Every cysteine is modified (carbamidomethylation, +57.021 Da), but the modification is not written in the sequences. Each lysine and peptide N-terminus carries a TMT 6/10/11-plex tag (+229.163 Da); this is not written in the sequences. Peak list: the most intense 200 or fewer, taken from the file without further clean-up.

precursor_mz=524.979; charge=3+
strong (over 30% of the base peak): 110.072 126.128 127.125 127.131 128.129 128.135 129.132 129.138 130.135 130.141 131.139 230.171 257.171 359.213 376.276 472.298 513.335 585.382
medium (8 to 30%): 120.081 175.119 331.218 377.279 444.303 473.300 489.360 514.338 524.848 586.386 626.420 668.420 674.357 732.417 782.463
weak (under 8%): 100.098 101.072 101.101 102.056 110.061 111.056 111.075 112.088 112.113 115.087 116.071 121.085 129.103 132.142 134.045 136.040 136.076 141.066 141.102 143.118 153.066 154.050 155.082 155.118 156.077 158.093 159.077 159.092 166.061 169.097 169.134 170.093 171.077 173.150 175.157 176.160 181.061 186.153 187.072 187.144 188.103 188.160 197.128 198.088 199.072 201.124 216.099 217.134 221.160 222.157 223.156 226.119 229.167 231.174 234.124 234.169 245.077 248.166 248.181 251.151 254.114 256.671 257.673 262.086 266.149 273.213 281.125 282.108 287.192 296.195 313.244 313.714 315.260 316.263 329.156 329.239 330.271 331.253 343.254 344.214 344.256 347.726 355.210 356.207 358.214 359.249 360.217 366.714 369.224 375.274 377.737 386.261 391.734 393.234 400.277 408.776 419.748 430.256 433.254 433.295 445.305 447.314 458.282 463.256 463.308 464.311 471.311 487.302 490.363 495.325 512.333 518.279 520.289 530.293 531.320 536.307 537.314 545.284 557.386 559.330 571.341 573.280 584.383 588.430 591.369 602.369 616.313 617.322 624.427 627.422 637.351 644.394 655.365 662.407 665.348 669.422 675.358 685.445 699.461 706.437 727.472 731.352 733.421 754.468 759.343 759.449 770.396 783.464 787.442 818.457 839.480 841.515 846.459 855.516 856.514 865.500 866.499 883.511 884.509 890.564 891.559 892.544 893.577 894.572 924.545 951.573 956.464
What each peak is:
immonium E	102.06
immonium H	110.07
immonium H isotope	111.08
tag reporter	126.13
tag reporter	127.13
tag reporter	127.13
tag reporter	128.13
tag reporter	128.14
tag reporter	129.13
tag reporter	129.14
tag reporter	130.14
tag reporter	130.14
tag reporter	131.14
tag reporter isotope	132.14
internal NT-CO	188.10
internal NT-H2O	198.09
internal NT	216.10
internal LH-CO	223.16
whole tag	230.17
whole tag isotope	231.17
internal LH	251.15
y2++	257.17
y2++ isotope	257.67
internal M(+15.99)N	262.09
y3++	313.71
a1	331.22
b1	359.21
y1-NH3	359.25
b1 isotope	360.22
y1	376.28
y1 isotope	377.28
a2	444.30
a2 isotope	445.31
b2	472.30
b2 isotope	473.30
y2-H2O	495.33
y2	513.34
y2 isotope	514.34
a3	557.39
b3	585.38
b3 isotope	586.39
y3	626.42
y3 isotope	627.42
b4-CH4SO	668.42
b4-CH4SO isotope	669.42
y4	727.47
b4	732.42
b4 isotope	733.42
b5-CH4SO	782.46
b5-CH4SO isotope	783.46
y5	841.52
b5	846.46
b6-CH4SO	883.51
b6-CH4SO isotope	884.51
y6-CH4SO	924.55
Sequence: EILM(+15.99)NTLHK (prob. 99%)
Theoretical neutral mass: 1571.9111 Da; Bond coverage: 8 of 8; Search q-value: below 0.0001; Precursor neutral mass: 1571.915 Da; Order not shown by the fragments: none

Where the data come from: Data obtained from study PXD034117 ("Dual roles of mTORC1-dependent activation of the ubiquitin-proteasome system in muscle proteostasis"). Sample: Mus musculus. The sample: material: skeletal muscle. Digestion protease: trypsin. The instrument used was Q Exactive HF.